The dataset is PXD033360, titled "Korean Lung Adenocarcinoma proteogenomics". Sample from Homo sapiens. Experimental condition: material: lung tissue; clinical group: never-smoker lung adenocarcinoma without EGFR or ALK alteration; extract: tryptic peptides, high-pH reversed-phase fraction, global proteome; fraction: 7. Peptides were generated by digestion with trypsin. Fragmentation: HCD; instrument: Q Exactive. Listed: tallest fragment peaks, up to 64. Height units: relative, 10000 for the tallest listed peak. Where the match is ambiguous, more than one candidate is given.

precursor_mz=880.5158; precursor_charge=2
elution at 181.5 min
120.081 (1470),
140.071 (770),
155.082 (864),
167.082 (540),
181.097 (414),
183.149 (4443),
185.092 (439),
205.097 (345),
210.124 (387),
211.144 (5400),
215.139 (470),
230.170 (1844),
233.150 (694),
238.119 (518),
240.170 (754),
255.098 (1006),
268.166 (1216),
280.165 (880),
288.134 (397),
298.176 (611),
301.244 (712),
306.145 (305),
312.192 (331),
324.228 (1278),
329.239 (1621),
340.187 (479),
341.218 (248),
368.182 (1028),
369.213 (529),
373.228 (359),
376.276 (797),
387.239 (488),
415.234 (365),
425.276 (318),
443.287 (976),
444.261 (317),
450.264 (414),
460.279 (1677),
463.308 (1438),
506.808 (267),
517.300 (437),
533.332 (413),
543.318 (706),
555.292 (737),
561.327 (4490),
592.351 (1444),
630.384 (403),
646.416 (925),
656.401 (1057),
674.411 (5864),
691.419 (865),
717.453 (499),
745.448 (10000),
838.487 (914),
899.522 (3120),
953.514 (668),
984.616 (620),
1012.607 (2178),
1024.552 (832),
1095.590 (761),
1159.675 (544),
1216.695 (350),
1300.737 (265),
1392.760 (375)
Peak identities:
- y2, 233.150
- y4, 443.287
- b1, 329.239
- b2, 460.279
- b3, 561.327
- b4, 674.411
- b5, 745.448
- b7, 899.522
- b8, 1012.607
- b9, 1159.675
- b10, 1216.695
- y2-18, 215.139
- y4-18, 425.276
- b3-18, 543.318
- b4-18, 656.401
- a1, 301.244
- a3, 533.332
- a4, 646.416
- a5, 717.453
- a8, 984.616
- int PG, 155.082
- int PL-28, 183.149
- int FG, 205.097
- int PL, 211.144
- int PGL, 268.166
- int FGT-18, 288.134
- int FGT, 306.145
- int TPL, 312.192
- int PLL, 324.228
- int GTPL, 369.213
- int PGLF, 415.234
- imm(F), 120.081
- intact tag, 230.170
Best match: [+229.1629]-VMTIAPGLFGTPLLT
Confidence in the match: 99%
Could also be: none found
Modified residues: a TMT 6/10/11-plex tag on the N-terminus
Elemental formula: C80[13C]4H139N16[15N]O21S
Error: +0.8 ppm
Share of listed intensity explained: 74%
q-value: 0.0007
Source protein: 3-hydroxyacyl-CoA dehydrogenase type-2 (HSD17B10, Q99714)
Position in protein: 193-207
Species: Homo sapiens
Neutral mass: 1759.017 Da
Peptide ends: one end was not made by the enzyme
Stretches of unproven order: P6-G7, P12-L13, L14-T15